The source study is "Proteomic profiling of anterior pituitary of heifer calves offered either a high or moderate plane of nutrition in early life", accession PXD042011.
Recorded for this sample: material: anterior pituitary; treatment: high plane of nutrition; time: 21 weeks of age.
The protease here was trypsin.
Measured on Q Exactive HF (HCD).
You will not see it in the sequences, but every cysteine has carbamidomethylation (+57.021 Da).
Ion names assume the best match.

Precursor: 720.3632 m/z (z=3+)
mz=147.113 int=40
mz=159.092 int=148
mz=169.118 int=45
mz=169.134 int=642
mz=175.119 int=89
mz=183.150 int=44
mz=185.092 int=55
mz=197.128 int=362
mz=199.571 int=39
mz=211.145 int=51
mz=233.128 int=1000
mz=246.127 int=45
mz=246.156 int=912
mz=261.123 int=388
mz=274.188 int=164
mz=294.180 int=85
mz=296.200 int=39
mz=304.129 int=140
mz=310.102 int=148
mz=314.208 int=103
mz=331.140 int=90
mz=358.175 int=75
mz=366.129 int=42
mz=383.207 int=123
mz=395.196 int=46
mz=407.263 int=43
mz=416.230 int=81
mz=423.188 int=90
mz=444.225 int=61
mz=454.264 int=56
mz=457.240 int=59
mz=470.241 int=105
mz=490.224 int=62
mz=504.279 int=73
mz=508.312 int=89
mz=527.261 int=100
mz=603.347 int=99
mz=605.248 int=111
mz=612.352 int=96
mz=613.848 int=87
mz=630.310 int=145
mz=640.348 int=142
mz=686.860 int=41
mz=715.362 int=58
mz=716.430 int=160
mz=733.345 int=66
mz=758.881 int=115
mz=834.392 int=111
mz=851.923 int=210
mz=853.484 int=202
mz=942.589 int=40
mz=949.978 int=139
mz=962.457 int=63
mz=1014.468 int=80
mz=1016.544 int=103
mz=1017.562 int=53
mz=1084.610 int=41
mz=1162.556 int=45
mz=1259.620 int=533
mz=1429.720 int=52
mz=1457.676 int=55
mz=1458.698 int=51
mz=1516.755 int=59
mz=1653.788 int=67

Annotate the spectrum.
159.092 is imm W | 169.134 is int. PV-28 | 175.119 is y1 | 183.150 is int. LP-28 | 185.092 is int. PS | 197.128 is int. PV | 211.145 is int. LP | 233.128 is a2 | 246.156 is y2 | 261.123 is b2 | 331.140 is int. WSG | 358.175 is b3 | 383.207 is int. PVW | 444.225 is int. WSGL | 457.240 is b4 | 470.241 is int. PVWS | 490.224 is y4 | 527.261 is int. PVWSG | 605.248 is y5 | 630.310 is y11^2 | 640.348 is int. PVWSGL | 686.860 is y12^2 | 715.362 is y13^2 | 733.345 is y6 | 758.881 is y14^2 | 834.392 is y7 | 851.923 is y15^2 | 949.978 is y17^2 | 962.457 is y8 | 1162.556 is y10 | 1259.620 is y11 | 1429.720 is y13 | 1516.755 is y14

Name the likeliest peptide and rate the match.
PYPVWSGLPSLQTKDEDAR (confidence 0.99)

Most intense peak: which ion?
Identity of m/z 233.128: a2 - the first 2 residues (PY), charge 1+, minus CO.

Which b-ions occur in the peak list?
b2, b3 and b4.

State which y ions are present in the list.
y1, y2, y4, y5, y6, y7, y8, y10, y11, y12, y13, y14, y15 and y17.

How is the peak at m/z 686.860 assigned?
The annotation at m/z 686.860 is y12^2, which stands for the last 12 residues (LPSLQTKDEDAR), charge 2+.